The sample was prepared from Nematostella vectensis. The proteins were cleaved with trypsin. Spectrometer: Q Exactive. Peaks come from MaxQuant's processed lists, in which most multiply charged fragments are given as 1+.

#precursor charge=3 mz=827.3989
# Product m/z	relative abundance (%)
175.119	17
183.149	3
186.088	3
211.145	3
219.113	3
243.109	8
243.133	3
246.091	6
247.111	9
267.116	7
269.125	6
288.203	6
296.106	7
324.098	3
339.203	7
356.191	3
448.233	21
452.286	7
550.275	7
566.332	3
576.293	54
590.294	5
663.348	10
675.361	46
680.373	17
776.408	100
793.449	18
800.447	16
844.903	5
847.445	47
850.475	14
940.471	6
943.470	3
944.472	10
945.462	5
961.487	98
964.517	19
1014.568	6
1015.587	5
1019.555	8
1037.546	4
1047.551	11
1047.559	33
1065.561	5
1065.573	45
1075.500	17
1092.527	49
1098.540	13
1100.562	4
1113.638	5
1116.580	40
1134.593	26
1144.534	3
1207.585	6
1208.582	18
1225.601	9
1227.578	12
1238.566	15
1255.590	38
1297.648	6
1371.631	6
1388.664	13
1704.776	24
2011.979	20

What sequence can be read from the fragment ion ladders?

The precursor's neutral mass is 2479.175 Da, given m/z 827.3989 and charge 3+.

Take water plus a proton (19.018) as the start and read the y series from the C-terminus:
y1 175.119: +156.101 = R
y2 288.203: +113.084 = L/I
y3 448.233: +160.030 = C(+57.02)
y4 576.293: +128.060 = Q
y5 675.361: +99.068 = V
y6 776.408: +101.047 = T
y7 847.445: +71.037 = A
y8 961.487: +114.042 = N
y9 1092.527: +131.040 = M
y10 1255.590: +163.063 = Y
From: last y ion; to: whole peptide (MH+); difference: 1224.59 = a stretch that the mass alone does not identify

b series (read from the N-terminus; start 1.007, a proton):
b2 211.145: +210.138 = possibly L/I + P
b ion 339.203: +128.058 = possibly Q, or A + G
b ion 452.286: +113.083 = L/I
b ion 566.332: +114.046 = N
b ion 680.373: +114.041 = N
b ion 793.449: +113.076 = L/I
b ion 850.475: +57.026 = G
b ion 964.517: +114.042 = N
b ion 1065.573: +101.056 = T
b ion 1225.601: +160.028 = C(+57.02)
b ion 1388.664: +163.063 = Y
b ion 1704.776: +316.112 = possibly C(+57.02) + R

Sequence with mass gaps: {210.138}{128.058}LNNLGNTC[Carbamidomethyl]YMNATVQC[Carbamidomethyl]LR. I and L are not distinguished.

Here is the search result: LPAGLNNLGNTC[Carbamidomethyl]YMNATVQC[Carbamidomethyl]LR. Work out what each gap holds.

LP accounts for the 210.138 gap (calc. 210.137).
AG accounts for the 128.058 gap (calc. 128.059).
Total: 2479.177 Da calculated, 2479.175 Da from the precursor.

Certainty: secure
Identified fragments: 175.119 (y1), 183.149 (a2), 186.088 (internal-NA), 211.145 (b2), 246.091 (internal-MN), 288.203 (y2), 339.203 (b4), 356.191 (internal-AGLN), 448.233 (y3), 452.286 (b5), 566.332 (b6), 576.293 (y4), 663.348 (b7-NH3), 675.361 (y5), 680.373 (b7), 776.408 (y6), 793.449 (b8), 847.445 (y7), 850.475 (b9), 943.470 (y8-H2O), 961.487 (y8), 964.517 (b10), 1047.559 (b11-H2O), 1065.573 (b11), 1075.500 (y9-NH3), 1092.527 (y9), 1207.585 (b12-H2O), 1208.582 (b12-NH3), 1225.601 (b12), 1238.566 (y10-NH3), 1255.590 (y10), 1371.631 (b13-NH3), 1388.664 (b13), 1704.776 (b16)